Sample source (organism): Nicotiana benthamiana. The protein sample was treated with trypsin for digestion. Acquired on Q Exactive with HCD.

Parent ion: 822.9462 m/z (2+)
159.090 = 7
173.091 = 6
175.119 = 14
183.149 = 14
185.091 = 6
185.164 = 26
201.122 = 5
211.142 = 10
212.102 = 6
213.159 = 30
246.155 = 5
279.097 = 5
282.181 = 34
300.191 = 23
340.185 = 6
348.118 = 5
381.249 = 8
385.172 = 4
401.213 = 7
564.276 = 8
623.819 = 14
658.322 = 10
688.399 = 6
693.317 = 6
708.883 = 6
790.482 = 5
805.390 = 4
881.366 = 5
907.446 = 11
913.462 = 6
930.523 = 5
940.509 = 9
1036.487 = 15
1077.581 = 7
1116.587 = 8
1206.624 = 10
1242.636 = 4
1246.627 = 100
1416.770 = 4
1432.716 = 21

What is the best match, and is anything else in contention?
1. IVSVPIETLEYPER 99%

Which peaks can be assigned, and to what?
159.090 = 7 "unassigned"
173.091 = 6 "unassigned"
175.119 = 14 "y1"
183.149 = 14 "internal-PI-CO"
185.091 = 6 "unassigned"
185.164 = 26 "a2"
201.122 = 5 "unassigned"
211.142 = 10 "internal-PI"
212.102 = 6 "unassigned"
213.159 = 30 "b2"
246.155 = 5 "unassigned"
279.097 = 5 "unassigned"
282.181 = 34 "b3-H2O"
300.191 = 23 "b3"
340.185 = 6 "internal-PIE"
348.118 = 5 "unassigned"
381.249 = 8 "b4-H2O"
385.172 = 4 "unassigned"
401.213 = 7 "y3"
564.276 = 8 "y4"
623.819 = 14 "y10²⁺"
658.322 = 10 "unassigned"
688.399 = 6 "unassigned"
693.317 = 6 "y5"
708.883 = 6 "unassigned"
790.482 = 5 "unassigned"
805.390 = 4 "unassigned"
881.366 = 5 "unassigned"
907.446 = 11 "y7"
913.462 = 6 "unassigned"
930.523 = 5 "unassigned"
940.509 = 9 "unassigned"
1036.487 = 15 "y8"
1077.581 = 7 "unassigned"
1116.587 = 8 "unassigned"
1206.624 = 10 "unassigned"
1242.636 = 4 "unassigned"
1246.627 = 100 "y10"
1416.770 = 4 "unassigned"
1432.716 = 21 "y12"

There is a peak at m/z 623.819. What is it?
m/z 623.819: y10²⁺, the last 10 residues (PIETLEYPER), charge 2+.

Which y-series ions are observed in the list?
y1, y3, y4, y5, y7, y8, y10 and y12.

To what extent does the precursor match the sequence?
Computed m/z 822.9458, giving +0.5 ppm error.